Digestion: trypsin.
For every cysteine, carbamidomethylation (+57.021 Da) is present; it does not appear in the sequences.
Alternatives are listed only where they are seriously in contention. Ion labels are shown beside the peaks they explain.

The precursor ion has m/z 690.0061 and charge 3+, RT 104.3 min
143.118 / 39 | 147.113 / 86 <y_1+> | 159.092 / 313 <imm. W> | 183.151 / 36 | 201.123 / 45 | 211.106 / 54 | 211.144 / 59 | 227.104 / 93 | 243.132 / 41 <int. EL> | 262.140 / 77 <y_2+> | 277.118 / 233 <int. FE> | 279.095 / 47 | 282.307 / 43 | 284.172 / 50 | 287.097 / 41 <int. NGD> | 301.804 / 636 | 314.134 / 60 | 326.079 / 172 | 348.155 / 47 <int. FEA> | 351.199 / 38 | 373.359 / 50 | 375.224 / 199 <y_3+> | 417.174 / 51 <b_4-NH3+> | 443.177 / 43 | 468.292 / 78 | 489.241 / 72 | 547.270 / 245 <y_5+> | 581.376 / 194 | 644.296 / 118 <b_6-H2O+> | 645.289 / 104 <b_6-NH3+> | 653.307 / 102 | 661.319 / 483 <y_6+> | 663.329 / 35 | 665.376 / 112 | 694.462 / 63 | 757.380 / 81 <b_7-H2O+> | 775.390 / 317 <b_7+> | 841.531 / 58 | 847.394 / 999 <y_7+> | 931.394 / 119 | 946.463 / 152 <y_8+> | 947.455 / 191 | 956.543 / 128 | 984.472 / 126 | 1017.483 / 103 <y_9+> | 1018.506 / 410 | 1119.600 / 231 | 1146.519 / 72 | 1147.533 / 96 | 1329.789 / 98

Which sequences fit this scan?
QAAYVELFEAVWNGDLDK
How sure: near certain